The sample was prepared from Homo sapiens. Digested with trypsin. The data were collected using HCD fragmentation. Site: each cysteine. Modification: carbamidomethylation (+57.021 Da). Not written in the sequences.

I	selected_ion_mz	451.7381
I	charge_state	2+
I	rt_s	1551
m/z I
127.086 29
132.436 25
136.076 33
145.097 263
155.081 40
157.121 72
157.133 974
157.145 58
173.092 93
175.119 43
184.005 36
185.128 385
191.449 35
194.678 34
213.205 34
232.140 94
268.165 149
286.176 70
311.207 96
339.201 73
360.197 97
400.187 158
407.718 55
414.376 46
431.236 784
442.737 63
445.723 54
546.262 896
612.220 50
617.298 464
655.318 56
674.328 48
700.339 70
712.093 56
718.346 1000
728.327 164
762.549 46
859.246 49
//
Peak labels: 175.119 y1 +R, 232.140 y2 +G, 360.197 y3 +Q, 431.236 y4 +A, 546.262 y5 +D, 617.298 y6 +A, 718.346 y7 +T, 185.128 b2 +AL, 286.176 b3 +T, 700.339 y7-H2O, 268.165 b3-H2O, 339.201 b4-H2O, 157.133 a2, 442.737 precursor-H2O^2+, 145.097 internal-TA-CO, 155.081 internal-TA-H2O, 173.092 internal-TA
Proposed peptide: ALTADAQGR [secure]
Modifications: none | Mass error: -0.1 ppm | Explained intensity: 82% | Source protein: Neurotrophin-4 (NTF4, P34130) | Observed mass: 901.462 Da